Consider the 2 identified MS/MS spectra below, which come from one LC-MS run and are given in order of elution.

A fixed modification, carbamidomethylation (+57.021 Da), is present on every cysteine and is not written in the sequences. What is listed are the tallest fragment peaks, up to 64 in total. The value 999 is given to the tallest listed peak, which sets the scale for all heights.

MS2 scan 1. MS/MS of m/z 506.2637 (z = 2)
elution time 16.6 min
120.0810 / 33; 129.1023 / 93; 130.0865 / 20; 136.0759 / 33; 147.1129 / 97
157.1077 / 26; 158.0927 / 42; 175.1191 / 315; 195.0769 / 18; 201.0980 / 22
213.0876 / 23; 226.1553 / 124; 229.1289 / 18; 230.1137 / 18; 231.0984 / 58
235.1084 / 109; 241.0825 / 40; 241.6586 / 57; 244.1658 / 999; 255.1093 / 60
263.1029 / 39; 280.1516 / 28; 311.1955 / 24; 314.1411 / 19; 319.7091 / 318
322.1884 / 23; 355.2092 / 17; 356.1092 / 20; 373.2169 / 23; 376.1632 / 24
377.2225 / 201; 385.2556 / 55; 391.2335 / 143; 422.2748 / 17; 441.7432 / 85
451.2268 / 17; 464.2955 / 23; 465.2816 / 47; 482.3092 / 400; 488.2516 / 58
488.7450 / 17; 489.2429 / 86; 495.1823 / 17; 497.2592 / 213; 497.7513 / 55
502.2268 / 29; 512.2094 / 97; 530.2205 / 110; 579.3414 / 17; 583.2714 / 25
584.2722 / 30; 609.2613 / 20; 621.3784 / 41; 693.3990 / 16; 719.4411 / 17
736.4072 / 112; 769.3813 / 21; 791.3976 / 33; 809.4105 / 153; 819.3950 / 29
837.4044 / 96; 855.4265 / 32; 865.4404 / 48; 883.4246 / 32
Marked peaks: y1 at 175.1191, y3 at 385.2556, y4 at 482.3092, y4++ at 241.6586, y5++ at 319.7091, y6++ at 377.2225, y7++ at 441.7432, b4 at 530.2205, b5++ at 314.1411, b7 at 837.4044, y1-H2O at 157.1077, y1-NH3 at 158.0927, y4-H2O at 464.2955, y4-NH3 at 465.2816, y5-NH3 at 621.3784, y5-NH3++ at 311.1955, y6-NH3 at 736.4072, b2-H2O at 241.0825, b3-H2O at 356.1092, b4-H2O at 512.2094, b5-H2O at 609.2613, b7-H2O at 819.3950, a2 at 231.0984, a4 at 502.2268, a7 at 809.4105, parent-H2O++ at 497.2592, parent-NH3++ at 497.7513
Sequence: EEDRPPLR
Match confidence: 95%
Other possibilities: n/a
Modified residues: none | Theoretical neutral mass: 1010.5145 Da | Species: Mus musculus

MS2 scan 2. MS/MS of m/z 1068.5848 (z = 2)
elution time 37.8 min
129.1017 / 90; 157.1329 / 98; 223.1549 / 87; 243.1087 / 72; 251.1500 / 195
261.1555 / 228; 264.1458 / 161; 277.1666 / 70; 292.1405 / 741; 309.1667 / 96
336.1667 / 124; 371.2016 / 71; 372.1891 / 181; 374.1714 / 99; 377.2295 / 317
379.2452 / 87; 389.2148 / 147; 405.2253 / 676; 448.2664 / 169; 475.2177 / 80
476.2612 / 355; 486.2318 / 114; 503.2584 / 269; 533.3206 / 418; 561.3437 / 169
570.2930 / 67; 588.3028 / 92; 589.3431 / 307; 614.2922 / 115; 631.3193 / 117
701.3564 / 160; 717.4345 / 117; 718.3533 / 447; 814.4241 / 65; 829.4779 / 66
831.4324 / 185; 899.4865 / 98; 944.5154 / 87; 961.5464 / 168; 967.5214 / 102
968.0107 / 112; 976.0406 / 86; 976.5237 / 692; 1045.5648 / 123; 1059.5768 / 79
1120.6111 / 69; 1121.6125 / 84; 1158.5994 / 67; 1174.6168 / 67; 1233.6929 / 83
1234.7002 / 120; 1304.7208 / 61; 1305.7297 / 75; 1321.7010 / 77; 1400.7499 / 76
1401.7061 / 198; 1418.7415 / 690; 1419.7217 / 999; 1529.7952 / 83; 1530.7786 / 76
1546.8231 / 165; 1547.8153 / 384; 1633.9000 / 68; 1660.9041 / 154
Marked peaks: y3 at 261.1555, y4 at 389.2148, y5 at 503.2584, y6 at 631.3193, y7 at 718.3533, y8 at 831.4324, y9 at 944.5154, y10 at 1045.5648, y11 at 1174.6168, y12 at 1321.7010, y13 at 1418.7415, y14 at 1546.8231, y18++ at 976.0406, b5 at 476.2612, b6 at 589.3431, b7 at 717.4345, b9 at 961.5464, b12 at 1304.7208, y1-H2O at 129.1017, y4-H2O at 371.2016, y4-NH3 at 372.1891, y5-NH3 at 486.2318, y6-NH3 at 614.2922, y13-NH3 at 1401.7061, y13-NH3++ at 701.3564, y14-NH3 at 1529.7952, y18-NH3++ at 967.5214, a2 at 157.1329, a5 at 448.2664, parent-NH3++ at 1059.5768, internal HL-CO at 223.1549, internal QN at 243.1087, internal HL at 251.1500, internal PGH at 292.1405, internal PFE at 374.1714, internal HLK at 379.2452, internal LPGH at 405.2253, internal PFET at 475.2177, internal PGHLK at 533.3206, internal PFETL at 588.3028, b12 isotope at 1305.7297, y14 isotope at 1547.8153
Sequence: ALPGHLKPFETLLSQNQGGK selected as M+1
Match confidence: 90%
Other possibilities: n/a
Modified residues: none | Theoretical neutral mass: 2134.1535 Da

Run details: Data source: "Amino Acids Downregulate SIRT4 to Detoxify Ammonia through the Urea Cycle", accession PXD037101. Sample from Mus musculus. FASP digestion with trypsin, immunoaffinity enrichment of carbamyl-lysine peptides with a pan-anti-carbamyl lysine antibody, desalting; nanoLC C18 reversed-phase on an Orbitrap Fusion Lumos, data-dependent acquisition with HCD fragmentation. The digestion used trypsin. Peptides were fragmented with HCD and the spectra were recorded on Orbitrap Fusion Lumos.